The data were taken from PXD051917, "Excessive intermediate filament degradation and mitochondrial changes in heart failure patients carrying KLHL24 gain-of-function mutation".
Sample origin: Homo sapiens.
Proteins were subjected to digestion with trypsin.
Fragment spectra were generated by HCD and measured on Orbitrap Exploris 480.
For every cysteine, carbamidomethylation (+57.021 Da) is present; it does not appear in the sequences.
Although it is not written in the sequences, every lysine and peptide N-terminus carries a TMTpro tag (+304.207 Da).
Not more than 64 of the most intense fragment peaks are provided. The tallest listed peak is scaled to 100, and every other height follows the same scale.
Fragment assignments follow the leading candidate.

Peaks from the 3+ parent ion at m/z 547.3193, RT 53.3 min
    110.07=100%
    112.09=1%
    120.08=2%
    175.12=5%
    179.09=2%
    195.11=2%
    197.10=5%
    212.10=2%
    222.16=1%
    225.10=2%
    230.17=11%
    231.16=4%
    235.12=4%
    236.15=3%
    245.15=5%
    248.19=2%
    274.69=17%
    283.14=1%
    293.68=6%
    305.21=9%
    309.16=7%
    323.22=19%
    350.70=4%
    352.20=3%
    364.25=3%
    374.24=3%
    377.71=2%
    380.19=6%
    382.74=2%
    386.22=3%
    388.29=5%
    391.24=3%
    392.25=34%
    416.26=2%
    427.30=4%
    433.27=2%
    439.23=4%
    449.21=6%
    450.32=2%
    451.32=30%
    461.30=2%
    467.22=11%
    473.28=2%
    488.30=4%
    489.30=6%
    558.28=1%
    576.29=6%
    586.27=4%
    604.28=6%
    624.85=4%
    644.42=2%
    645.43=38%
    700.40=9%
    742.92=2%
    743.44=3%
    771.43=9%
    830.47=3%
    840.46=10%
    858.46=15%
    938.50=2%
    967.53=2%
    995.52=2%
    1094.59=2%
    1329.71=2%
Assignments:
  451.32 y1+ +K
  274.69 y2++ +P
  645.43 y3+ +P
  323.22 y3++
  624.85 y9++
  392.25 b1+ +S
  489.30 b2+ +P
  700.40 b4+ +PN
  771.43 b5+ +A
  858.46 b6+ +S
  995.52 b7+ +H
  840.46 b6-H2O+
  364.25 a1+
  461.30 a2+
  743.44 a5+
  830.47 a6+
  967.53 a7+
  195.11 int PP
  197.10 int SH-CO
  212.10 int PN
  225.10 int SH
  235.12 int HP
  283.14 int PNA
  309.16 int PPN
  380.19 int PPNA
  467.22 int PPNAS
  604.28 int PPNASH
  110.07 imm(H)
  305.21 tag ion
Assignment: SPPNASHPPK, 99%
Modified residues: only the fixed ones | Chemical formula: C61[13C]14H120N16[15N]4O20 | Monoisotopic mass: 1638.9339 Da | Precursor error: +1.3 ppm | Share of listed intensity explained: 77% | Backbone bonds with an ion: 8 of 9 | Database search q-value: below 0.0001 | Source protein: CapZ-interacting protein (RCSD1, Q6JBY9) | Precursor neutral mass: 1638.936 Da